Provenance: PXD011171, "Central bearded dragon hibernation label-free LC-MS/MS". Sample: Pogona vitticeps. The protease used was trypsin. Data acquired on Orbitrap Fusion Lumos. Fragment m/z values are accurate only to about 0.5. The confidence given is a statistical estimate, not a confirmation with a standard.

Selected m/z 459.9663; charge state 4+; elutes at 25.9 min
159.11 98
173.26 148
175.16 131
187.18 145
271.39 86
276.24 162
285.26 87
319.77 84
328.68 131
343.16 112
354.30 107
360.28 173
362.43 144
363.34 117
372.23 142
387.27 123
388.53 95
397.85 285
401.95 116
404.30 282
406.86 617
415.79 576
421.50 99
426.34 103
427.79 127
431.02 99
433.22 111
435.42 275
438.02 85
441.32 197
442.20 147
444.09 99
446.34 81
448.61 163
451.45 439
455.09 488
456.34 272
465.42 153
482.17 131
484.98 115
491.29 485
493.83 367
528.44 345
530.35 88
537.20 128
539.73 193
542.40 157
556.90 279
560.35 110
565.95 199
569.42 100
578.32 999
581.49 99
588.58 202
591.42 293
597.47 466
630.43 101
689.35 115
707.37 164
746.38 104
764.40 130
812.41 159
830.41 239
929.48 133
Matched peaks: 173.26: b(3) 2+ | 175.16: y(1) | 276.24: y(2) | 285.26: b(5) 2+ | 328.68: b(6) 2+ | 372.23: b(7) 2+ | 387.27: y(3)-NH3 | 404.30: y(3) | 415.79: b(8) 2+ | 426.34: y(8) 2+ | 455.09: y(9) 2+ | 465.42: b(9) 2+ | 491.29: y(4) | 493.83: b(10) 2+ | 528.44: b(11)-H2O 2+ | 537.20: b(11) 2+ | 556.90: b(12)-H2O 2+ | 560.35: y(5)-H2O | 565.95: b(12) 2+ | 578.32: y(5) | 591.42: y(12) 2+ | 630.43: b(13) 2+ | 689.35: y(6)-H2O | 707.37: y(6) | 746.38: y(7)-H2O | 764.40: y(7) | 812.41: b(8)-H2O | 830.41: b(8) | 929.48: b(9)
Possible identities: {"SRTHSSSSVGSGESSQTR": "almost certain"}
Modifications: none; Monoisotopic mass: 1835.8358 Da; Error: +0.2 ppm; Backbone bonds with an ion: 14 of 17; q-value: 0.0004; Source protein: Protein NDRG3 isoform X1 (NDRG3, A0A6J0ST60); Organism: Pogona vitticeps; Order not shown by the fragments: S1-T3, H4-S5